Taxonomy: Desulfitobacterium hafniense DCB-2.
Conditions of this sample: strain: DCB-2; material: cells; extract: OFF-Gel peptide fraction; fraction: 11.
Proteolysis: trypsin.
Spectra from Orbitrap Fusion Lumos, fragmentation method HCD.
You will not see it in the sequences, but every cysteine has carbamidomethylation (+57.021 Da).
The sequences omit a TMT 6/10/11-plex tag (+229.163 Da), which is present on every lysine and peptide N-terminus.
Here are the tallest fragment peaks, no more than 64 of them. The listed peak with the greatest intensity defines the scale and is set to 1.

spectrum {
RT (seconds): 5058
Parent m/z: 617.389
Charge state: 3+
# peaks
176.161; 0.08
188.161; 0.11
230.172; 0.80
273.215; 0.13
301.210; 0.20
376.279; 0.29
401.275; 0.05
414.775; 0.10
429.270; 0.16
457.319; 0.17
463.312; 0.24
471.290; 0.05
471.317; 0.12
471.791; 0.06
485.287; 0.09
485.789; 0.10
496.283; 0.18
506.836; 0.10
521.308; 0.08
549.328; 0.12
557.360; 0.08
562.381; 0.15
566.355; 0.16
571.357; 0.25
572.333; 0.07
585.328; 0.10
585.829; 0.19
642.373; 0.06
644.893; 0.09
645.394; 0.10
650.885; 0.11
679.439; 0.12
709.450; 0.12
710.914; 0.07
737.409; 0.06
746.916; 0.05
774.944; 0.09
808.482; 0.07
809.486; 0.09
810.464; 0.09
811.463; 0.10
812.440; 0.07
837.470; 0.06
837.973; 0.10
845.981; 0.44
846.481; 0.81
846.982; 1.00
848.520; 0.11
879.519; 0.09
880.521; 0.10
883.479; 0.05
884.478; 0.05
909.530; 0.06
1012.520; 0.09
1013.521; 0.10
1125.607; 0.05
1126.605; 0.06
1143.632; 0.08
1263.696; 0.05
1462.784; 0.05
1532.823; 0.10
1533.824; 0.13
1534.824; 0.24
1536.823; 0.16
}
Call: KSPGLAEFVSK
Match probability: 0.99
Monoisotopic mass: 1849.1282 Da
Matched intensity: 26%
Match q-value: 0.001
Taxon: Desulfitobacterium hafniense
Assigned peaks: [(376.279, "y1"), (463.312, "y2"), (562.381, "y3"), (709.450, "y4"), (909.530, "y6"), (414.775, "b4++"), (471.317, "b5++"), (506.836, "b6++"), (571.357, "b7++"), (644.893, "b8++"), (230.172, "tag ion"), (645.394, "b8++ M+1")]